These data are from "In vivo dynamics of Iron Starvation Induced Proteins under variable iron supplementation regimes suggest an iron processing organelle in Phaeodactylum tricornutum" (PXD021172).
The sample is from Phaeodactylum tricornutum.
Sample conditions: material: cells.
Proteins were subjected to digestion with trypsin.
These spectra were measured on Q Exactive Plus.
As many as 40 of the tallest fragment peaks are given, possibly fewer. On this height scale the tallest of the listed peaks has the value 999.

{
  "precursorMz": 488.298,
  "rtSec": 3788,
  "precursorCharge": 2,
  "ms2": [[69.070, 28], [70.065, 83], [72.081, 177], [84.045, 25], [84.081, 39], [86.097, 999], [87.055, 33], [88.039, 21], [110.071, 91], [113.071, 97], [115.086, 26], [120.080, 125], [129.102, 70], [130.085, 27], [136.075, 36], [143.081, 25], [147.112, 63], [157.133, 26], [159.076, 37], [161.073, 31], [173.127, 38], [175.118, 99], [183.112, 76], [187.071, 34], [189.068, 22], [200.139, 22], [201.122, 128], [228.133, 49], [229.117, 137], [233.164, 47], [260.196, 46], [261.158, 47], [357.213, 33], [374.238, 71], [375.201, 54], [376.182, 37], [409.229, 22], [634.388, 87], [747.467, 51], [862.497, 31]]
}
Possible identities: {"LDIFLNLK": 0.99}
Formula: C47H78N10O12
Monoisotopic mass: 974.5801 Da
Share of listed intensity explained: 69%
Cleavages seen: 6 of 7
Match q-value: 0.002
Species: Phaeodactylum tricornutum
Order taken from the database: F4-L5
Fragment matches:
* 84.081 = immonium K-NH3
* 86.097 = immonium L/I
* 87.055 = immonium N
* 88.039 = immonium D
* 120.080 = immonium F
* 129.102 = y1-H2O
* 130.085 = y1-NH3
* 147.112 = y1
* 200.139 = LN-CO internal
* 201.122 = a2
* 228.133 = LN internal
* 229.117 = b2
* 233.164 = IF-CO internal
* 260.196 = y2
* 261.158 = IF internal
* 357.213 = y3-NH3
* 374.238 = y3
* 375.201 = FLN internal
* 376.182 = DIF internal
* 634.388 = y5
* 747.467 = y6
* 862.497 = y7